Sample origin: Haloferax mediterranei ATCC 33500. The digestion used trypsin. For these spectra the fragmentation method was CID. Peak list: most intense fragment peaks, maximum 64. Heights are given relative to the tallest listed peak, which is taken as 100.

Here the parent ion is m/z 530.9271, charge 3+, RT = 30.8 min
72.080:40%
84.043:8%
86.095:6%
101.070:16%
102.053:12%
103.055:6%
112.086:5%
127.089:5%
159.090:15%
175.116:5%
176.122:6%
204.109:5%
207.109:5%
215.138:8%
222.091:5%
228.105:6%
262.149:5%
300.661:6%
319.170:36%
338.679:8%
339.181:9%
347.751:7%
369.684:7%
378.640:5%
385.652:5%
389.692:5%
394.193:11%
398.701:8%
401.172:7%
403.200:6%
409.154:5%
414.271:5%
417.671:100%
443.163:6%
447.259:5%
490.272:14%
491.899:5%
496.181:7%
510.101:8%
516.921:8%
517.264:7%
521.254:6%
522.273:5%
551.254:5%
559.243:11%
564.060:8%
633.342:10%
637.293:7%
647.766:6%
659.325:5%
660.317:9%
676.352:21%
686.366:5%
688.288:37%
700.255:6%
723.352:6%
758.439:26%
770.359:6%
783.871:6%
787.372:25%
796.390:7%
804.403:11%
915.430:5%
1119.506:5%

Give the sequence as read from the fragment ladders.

Given a precursor m/z of 530.9271 and a charge of 3+, the neutral mass equals 1589.759 Da.

y series, read from the C-terminus, beginning at water plus a proton (19.018):
y1 175.116: +156.098 = R
y2 262.149: +87.033 = S
y3 319.170: +57.021 = G
y4 490.272: +171.102 = K(+43.01)
y5 676.352: +186.080 = W
y6 804.403: +128.051 = Q
Gap from the last y ion to MH+: 786.36 = a gap of unknown composition

b-ion ladder, read starting at the N-terminus, from a single proton (1.007):
b(n) 401.172: +400.165 = a gap of unknown composition
b(n) 559.243: +158.071 = a gap consistent with A + S, or G + T
b(n) 688.288: +129.045 = E
b(n) 787.372: +99.084 = V
b(n) 915.430: +128.058 = Q

These singly charged ions give only part of the sequence: [400.165][158.071]EVQWK[Carbamyl]GSR.

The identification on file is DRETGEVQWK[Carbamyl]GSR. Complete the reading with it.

DRE weighs 400.171, for the gap of 400.165.
TG weighs 158.069, for the gap of 158.071.
Calculated mass 1589.755 Da; observed 1589.759 Da.

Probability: 90%
Assigned peaks: imm. V = 72.080, imm. E-H2O = 84.043, imm. Q = 101.070, imm. E = 102.053, imm. R-NH3 = 112.086, imm. W = 159.090, y1 = 175.116, y2 = 262.149, y3 = 319.170, y5²⁺ = 338.679, y6-NH3²⁺ = 394.193, b3 = 401.172, y4 = 490.272, b9²⁺ = 551.254, b5 = 559.243, y5-NH3 = 659.325, y11²⁺ = 660.317, y5 = 676.352, b6 = 688.288, b7 = 787.372, y6 = 804.403, b8 = 915.430